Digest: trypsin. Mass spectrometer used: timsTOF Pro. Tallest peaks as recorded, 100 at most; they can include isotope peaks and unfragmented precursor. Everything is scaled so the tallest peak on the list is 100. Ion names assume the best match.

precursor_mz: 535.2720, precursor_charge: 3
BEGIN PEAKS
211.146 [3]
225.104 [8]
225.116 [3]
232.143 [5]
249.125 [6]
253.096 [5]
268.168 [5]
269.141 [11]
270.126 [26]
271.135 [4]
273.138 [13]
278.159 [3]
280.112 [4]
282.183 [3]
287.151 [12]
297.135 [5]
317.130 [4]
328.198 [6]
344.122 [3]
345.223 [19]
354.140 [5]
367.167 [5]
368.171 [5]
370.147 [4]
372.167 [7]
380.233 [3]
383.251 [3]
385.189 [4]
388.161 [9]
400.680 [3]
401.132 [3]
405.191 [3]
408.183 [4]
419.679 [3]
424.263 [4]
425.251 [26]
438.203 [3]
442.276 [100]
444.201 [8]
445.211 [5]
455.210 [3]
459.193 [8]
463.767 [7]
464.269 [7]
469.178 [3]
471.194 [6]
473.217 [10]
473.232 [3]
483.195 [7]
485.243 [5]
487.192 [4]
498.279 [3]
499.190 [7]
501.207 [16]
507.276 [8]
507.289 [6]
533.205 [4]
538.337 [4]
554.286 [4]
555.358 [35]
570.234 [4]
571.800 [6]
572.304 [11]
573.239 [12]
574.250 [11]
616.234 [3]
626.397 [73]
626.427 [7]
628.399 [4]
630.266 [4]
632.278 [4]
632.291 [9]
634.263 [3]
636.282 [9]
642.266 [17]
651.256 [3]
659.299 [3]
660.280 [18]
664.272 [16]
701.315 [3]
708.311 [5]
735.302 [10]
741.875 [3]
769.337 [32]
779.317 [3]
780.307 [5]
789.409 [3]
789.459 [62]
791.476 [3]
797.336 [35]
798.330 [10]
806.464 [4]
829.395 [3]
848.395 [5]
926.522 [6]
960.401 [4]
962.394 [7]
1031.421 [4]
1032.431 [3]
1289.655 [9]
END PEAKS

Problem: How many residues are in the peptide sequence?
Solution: 13 amino acid residues.

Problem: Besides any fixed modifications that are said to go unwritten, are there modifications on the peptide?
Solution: No, there is none to report.

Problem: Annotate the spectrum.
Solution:
y2 +GR: 232.143
y3 +L: 345.223
y4 +P: 442.276
y5 +I: 555.358
y6 +A: 626.397
y7 +Y: 789.459
y8 +H: 926.522
y8 2+: 463.767
y11 +YEA: 1289.655
b6 2+: 408.183
y3-NH3: 328.198
y4-H2O: 424.263
y4-NH3: 425.251
y5-NH3: 538.337
b2-H2O: 297.135
b5-H2O: 660.280
b6-H2O: 797.336
b6-NH3: 798.330
b7-H2O: 960.401
b8-H2O: 1031.421
a2: 287.151
IP internal: 211.146
AHY internal: 372.167
YEAH internal: 501.207
y8 2+ M+1: 464.269
b8-H2O M+1: 1032.431

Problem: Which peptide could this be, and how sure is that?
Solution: QWYEAHYAIPLGR
Probability correct: 99%

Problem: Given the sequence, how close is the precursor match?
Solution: The computed m/z is 535.2720; the error is therefore -0.1 ppm.

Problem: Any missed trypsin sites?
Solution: Zero.